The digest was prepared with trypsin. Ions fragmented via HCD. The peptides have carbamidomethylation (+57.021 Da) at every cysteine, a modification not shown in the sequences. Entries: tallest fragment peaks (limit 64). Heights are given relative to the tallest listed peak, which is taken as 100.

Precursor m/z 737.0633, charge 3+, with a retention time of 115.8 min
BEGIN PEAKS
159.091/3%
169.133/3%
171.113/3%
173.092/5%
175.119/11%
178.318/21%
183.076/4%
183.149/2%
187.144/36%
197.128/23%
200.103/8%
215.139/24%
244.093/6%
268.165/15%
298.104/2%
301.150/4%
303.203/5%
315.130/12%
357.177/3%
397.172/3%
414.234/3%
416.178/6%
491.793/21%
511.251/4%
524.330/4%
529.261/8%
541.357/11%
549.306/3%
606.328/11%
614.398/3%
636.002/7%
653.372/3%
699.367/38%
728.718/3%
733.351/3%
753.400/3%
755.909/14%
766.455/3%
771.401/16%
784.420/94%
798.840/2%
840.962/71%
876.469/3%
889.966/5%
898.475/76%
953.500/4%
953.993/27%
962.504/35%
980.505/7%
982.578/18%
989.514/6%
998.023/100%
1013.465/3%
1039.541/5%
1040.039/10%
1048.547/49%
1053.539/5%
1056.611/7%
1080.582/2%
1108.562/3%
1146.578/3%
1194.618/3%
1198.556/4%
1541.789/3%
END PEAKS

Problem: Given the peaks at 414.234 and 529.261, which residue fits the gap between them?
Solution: That is a gap of 115.027, so it matches aspartate (D) (residue mass 115.027).

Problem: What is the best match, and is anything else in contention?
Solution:
  ITAQDLGLWNDAQIEPLRR (99%)

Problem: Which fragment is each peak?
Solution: 159.091 -> immonium W, 171.113 -> internal-LG, 173.092 -> internal-TA, 175.119 -> y1, 187.144 -> a2, 197.128 -> b2-H2O, 200.103 -> internal-AQ, 215.139 -> b2, 244.093 -> internal-QD, 268.165 -> b3-H2O, 301.150 -> internal-TAQ, 315.130 -> internal-AQD, 357.177 -> internal-QDL, 414.234 -> b4, 416.178 -> internal-TAQD, 491.793 -> y8^2, 511.251 -> b5-H2O, 524.330 -> y4-NH3, 529.261 -> b5, 541.357 -> y4, 549.306 -> y9^2, 606.328 -> y10^2, 653.372 -> y5-NH3, 699.367 -> b7, 755.909 -> y12^2, 766.455 -> y6-NH3, 784.420 -> y13^2, 840.962 -> y14^2, 889.966 -> y15-NH3^2, 898.475 -> y15^2, 953.500 -> y16-H2O^2, 953.993 -> y16-NH3^2, 962.504 -> y16^2, 982.578 -> y8, 989.514 -> y17-NH3^2, 998.023 -> y17^2, 1039.541 -> y18-H2O^2, 1040.039 -> y18-NH3^2, 1048.547 -> y18^2, 1080.582 -> y9-NH3, 1194.618 -> y10-NH3

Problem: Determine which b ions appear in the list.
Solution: b2, b4, b5 and b7.

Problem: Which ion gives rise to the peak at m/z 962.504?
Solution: Identity of m/z 962.504: y16^2 - the last 16 residues (QDLGLWNDAQIEPLRR), charge 2+.

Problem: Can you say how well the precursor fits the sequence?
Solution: The computed m/z is 737.0623; the error is therefore +1.3 ppm.